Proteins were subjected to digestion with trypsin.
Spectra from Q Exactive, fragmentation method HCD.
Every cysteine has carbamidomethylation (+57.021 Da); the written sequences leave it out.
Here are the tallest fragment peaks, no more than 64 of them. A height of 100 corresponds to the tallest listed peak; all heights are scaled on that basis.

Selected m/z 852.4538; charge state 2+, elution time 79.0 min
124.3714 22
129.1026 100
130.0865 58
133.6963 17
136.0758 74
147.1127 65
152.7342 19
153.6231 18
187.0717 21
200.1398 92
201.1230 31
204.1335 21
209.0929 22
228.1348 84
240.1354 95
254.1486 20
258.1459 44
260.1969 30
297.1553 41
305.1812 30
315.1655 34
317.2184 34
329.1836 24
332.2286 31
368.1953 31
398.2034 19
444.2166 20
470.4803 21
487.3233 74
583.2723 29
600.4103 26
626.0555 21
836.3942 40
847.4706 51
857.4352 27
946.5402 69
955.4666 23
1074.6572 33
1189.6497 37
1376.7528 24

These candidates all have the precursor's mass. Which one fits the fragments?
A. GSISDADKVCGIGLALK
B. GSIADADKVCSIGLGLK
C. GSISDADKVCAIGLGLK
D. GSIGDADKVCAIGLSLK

Best fit: B
Looking at matched b and y ions, we get 3 for A, 11 for B, 6 for C and 4 for D.

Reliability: firm, 99%
Ions assigned:
mz,ion
147.1127,y1
260.1969,y2
317.2184,y3
487.3233,y5
600.4103,y6
847.4706,y8
946.5402,y9
1189.6497,y11
258.1459,b3
329.1836,b4
857.4352,b9
129.1026,y1-H2O
130.0865,y1-NH3
240.1354,b3-H2O
187.0717,int. AD
201.1230,int. SI
228.1348,int. GLG
315.1655,int. ADK